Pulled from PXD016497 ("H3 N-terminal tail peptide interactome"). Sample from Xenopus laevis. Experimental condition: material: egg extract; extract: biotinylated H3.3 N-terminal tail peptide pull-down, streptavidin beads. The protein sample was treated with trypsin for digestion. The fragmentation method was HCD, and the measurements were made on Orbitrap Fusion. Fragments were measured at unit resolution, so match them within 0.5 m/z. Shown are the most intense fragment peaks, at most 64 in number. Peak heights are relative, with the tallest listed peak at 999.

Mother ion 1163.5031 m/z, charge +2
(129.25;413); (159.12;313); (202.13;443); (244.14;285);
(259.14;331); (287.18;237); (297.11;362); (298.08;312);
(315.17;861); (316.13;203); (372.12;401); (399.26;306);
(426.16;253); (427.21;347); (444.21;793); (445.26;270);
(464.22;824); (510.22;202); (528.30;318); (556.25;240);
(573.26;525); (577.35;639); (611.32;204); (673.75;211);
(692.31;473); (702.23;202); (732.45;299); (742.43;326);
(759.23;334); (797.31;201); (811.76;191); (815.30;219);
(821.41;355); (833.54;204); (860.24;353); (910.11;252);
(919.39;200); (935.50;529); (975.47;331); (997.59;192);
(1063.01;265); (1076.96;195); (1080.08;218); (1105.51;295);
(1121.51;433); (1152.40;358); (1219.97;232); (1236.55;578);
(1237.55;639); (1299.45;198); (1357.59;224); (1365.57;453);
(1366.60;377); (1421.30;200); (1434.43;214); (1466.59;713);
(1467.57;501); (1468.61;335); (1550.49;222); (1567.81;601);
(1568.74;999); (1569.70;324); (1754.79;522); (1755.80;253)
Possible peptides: {"NSLEEWTTEDWNEDLSETK": "almost certain"}
Calculated monoisotopic mass: 2324.9921 Da
Matched intensity: 53%
Measured neutral mass: 2324.992 Da
Identified fragments:
(129.25;413) (?); (159.12;313) (W immonium); (202.13;443) (b2); (244.14;285) (?);
(259.14;331) (?); (287.18;237) (a3); (297.11;362) (b3-H2O); (298.08;312) (?);
(315.17;861) (b3); (316.13;203) (?); (372.12;401) (?); (399.26;306) (?);
(426.16;253) (b4-H2O); (427.21;347) (b4-NH3); (444.21;793) (b4); (445.26;270) (b4 M+1);
(464.22;824) (y4); (510.22;202) (?); (528.30;318) (?); (556.25;240) (b5-NH3);
(573.26;525) (b5); (577.35;639) (y5); (611.32;204) (?); (673.75;211) (?);
(692.31;473) (y6); (702.23;202) (?); (732.45;299) (?); (742.43;326) (?);
(759.23;334) (b6); (797.31;201) (?); (811.76;191) (?); (815.30;219) (?);
(821.41;355) (y7); (833.54;204) (?); (860.24;353) (b7); (910.11;252) (?);
(919.39;200) (?); (935.50;529) (y8); (975.47;331) (?); (997.59;192) (y16-H2O++);
(1063.01;265) (y17++); (1076.96;195) (?); (1080.08;218) (?); (1105.51;295) (?);
(1121.51;433) (y9); (1152.40;358) (?); (1219.97;232) (?); (1236.55;578) (y10);
(1237.55;639) (?); (1299.45;198) (?); (1357.59;224) (?); (1365.57;453) (y11);
(1366.60;377) (y11 M+1); (1421.30;200) (?); (1434.43;214) (?); (1466.59;713) (y12);
(1467.57;501) (y12 M+1); (1468.61;335) (?); (1550.49;222) (?); (1567.81;601) (y13);
(1568.74;999) (?); (1569.70;324) (?); (1754.79;522) (?); (1755.80;253) (?)